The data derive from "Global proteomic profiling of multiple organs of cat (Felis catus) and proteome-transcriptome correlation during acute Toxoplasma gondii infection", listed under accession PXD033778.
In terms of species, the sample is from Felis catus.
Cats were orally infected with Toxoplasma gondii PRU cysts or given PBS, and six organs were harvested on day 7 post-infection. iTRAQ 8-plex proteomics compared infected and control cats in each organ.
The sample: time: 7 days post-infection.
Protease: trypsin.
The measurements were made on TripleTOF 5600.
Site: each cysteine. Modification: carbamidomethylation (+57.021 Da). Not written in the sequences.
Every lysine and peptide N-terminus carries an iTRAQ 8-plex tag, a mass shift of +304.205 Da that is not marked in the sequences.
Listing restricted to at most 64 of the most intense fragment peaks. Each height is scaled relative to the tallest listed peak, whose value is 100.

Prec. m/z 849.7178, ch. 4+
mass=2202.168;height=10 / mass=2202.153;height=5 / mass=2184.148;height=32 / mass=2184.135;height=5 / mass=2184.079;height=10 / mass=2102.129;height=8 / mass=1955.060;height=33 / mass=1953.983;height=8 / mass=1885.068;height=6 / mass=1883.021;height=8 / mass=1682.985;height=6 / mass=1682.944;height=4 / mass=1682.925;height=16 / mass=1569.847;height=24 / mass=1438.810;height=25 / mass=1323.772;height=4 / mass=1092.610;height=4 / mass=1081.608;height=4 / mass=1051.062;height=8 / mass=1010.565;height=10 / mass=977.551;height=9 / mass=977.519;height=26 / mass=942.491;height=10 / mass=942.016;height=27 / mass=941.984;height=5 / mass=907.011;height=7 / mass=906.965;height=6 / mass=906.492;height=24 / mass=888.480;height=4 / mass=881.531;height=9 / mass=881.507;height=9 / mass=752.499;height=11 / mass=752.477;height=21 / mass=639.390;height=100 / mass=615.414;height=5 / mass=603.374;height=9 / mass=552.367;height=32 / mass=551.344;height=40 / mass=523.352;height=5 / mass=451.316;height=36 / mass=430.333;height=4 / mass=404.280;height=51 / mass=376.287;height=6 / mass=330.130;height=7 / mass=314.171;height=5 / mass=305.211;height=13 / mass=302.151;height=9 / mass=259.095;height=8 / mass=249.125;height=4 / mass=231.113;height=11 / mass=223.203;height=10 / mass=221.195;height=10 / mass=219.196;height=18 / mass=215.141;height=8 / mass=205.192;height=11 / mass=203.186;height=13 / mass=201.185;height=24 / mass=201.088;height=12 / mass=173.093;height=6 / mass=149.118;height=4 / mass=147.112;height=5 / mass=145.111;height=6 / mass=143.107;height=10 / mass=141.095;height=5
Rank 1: VFPNKEDMLEAAFTLAEEISTK
Confidence in the match: 99%
Also possible: none
Mods: only the fixed ones
Intensity explained: 64%
Backbone bonds with an ion: 19 of 21
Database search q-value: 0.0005
Protein: Enoyl-CoA hydratase 1 (ECH1, A0ABI8AAK7)
Location: 238-259
Protein's organism: Felis catus
Fragment assignments:
mass=2202.168;height=10 = b14 / mass=2202.153;height=5 = y17 / mass=2184.148;height=32 = b14-H2O / mass=2184.135;height=5 = ? / mass=2184.079;height=10 = y17-H2O / mass=2102.129;height=8 = ? / mass=1955.060;height=33 = ? / mass=1953.983;height=8 = ? / mass=1885.068;height=6 = ? / mass=1883.021;height=8 = b11 / mass=1682.985;height=6 = ? / mass=1682.944;height=4 = b9 / mass=1682.925;height=16 = ? / mass=1569.847;height=24 = b8 / mass=1438.810;height=25 = b7 / mass=1323.772;height=4 = b6 / mass=1092.610;height=4 = ? / mass=1081.608;height=4 = y7 / mass=1051.062;height=8 = b13++ / mass=1010.565;height=10 = y6 / mass=977.551;height=9 = ? / mass=977.519;height=26 = b12++ / mass=942.491;height=10 = ? / mass=942.016;height=27 = b11++ / mass=941.984;height=5 = ? / mass=907.011;height=7 = ? / mass=906.965;height=6 = ? / mass=906.492;height=24 = b10++ / mass=888.480;height=4 = ? / mass=881.531;height=9 = y5 / mass=881.507;height=9 = ? / mass=752.499;height=11 = ? / mass=752.477;height=21 = y4 / mass=639.390;height=100 = y3 / mass=615.414;height=5 = ? / mass=603.374;height=9 = ? / mass=552.367;height=32 = y2 / mass=551.344;height=40 = b2 / mass=523.352;height=5 = a2 / mass=451.316;height=36 = y1 / mass=430.333;height=4 = ? / mass=404.280;height=51 = b1 / mass=376.287;height=6 = a1 / mass=330.130;height=7 = int. AEE / mass=314.171;height=5 = int. LEA / mass=305.211;height=13 = tag ion / mass=302.151;height=9 = ? / mass=259.095;height=8 = ? / mass=249.125;height=4 = ? / mass=231.113;height=11 = ? / mass=223.203;height=10 = ? / mass=221.195;height=10 = ? / mass=219.196;height=18 = ? / mass=215.141;height=8 = ? / mass=205.192;height=11 = ? / mass=203.186;height=13 = ? / mass=201.185;height=24 = ? / mass=201.088;height=12 = int. EA / mass=173.093;height=6 = int. EA-CO / mass=149.118;height=4 = ? / mass=147.112;height=5 = ? / mass=145.111;height=6 = ? / mass=143.107;height=10 = ? / mass=141.095;height=5 = ?